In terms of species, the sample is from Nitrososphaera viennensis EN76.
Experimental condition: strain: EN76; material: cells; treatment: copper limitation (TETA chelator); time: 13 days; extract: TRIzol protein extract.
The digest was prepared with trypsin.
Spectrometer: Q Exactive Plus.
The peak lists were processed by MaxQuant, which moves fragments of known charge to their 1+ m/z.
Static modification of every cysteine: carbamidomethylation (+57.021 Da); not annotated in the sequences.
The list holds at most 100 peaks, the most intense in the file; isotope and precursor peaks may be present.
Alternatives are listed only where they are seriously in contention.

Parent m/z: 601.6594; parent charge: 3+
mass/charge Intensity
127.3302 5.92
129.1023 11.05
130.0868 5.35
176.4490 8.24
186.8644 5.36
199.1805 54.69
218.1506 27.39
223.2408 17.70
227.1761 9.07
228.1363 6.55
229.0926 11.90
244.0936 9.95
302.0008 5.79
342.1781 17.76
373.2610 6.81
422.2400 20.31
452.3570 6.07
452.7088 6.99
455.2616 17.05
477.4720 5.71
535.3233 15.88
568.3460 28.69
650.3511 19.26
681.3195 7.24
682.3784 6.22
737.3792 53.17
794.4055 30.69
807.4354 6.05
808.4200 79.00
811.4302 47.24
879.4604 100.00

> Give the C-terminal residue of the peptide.
Lysine, K.

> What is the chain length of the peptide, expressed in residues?
It has 17 residues.

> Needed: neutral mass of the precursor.
Applying (m/z − 1.00728) × 3 yields 1801.956 Da.

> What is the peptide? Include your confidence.
IINNLNELAASDLGFAK
Confidence: 0.99
Not ruled out: nothing close

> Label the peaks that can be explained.
129.1023 y_1-H2O+ | 130.0868 y_1-NH3+ | 199.1805 a_2+ | 218.1506 y_2+ | 227.1761 b_2+ | 228.1363 internal IN | 229.0926 internal NN | 244.0936 internal NE | 342.1781 internal INN | 422.2400 y_4+ | 455.2616 b_4+ | 535.3233 y_5+ | 568.3460 b_5+ | 650.3511 y_6+ | 737.3792 y_7+ | 794.4055 b_7-NH3+ | 808.4200 y_8+ | 811.4302 b_7+ | 879.4604 y_9+

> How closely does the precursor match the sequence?
The error is -0.6 ppm relative to the theoretical m/z of 601.6597.

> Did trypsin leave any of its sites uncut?
No site was missed.

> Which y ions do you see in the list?
y2, y4, y5, y6, y7, y8 and y9.

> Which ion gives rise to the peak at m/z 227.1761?
It is b_2+ at m/z 227.1761: the first 2 residues (II), charge 1+.